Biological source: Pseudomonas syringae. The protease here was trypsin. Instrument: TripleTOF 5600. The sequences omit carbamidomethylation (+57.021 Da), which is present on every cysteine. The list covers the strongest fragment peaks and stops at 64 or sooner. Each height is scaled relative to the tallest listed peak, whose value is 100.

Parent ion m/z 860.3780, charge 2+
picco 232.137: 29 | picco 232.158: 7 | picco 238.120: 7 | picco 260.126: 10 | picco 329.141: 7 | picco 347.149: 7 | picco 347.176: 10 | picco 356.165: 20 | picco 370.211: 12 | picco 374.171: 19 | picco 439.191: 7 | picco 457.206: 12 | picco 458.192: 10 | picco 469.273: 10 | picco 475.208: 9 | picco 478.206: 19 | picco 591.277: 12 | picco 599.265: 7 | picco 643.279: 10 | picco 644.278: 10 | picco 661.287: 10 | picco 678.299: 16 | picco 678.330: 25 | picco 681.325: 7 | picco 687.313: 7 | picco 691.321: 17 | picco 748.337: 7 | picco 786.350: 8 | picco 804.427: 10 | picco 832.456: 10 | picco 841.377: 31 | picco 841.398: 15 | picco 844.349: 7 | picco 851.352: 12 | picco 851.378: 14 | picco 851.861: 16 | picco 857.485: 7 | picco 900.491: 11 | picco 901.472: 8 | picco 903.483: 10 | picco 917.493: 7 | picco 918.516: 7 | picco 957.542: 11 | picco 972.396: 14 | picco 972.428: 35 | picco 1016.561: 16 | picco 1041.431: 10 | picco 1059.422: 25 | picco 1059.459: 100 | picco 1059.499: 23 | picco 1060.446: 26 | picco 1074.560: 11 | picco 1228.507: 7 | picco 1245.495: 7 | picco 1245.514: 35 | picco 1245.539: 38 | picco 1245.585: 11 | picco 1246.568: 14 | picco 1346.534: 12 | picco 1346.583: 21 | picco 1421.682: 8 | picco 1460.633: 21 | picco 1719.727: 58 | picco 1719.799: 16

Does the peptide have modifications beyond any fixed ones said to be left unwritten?
The answer is no.

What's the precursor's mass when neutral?
The expression (m/z − 1.00728) × 2 evaluates to 1718.741 Da.

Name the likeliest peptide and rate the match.
TGTNTWSMYSLMDGR
Conf.: 99%

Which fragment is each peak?
ion	m/z
y2	232.137
b3	260.126
b4	374.171
b5-H2O	457.206
b5-NH3	458.192
b5	475.208
y4	478.206
b6-H2O	643.279
b6-NH3	644.278
b6	661.287
y6	678.330
b7	748.337
y7	841.398
prec-H2O(2+)	851.378
prec-NH3(2+)	851.861
y8	972.428
y9-H2O	1041.431
y9	1059.459
y10-NH3	1228.507
y10	1245.539
y11	1346.583
y12	1460.633

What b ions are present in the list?
b3, b4, b5, b6 and b7.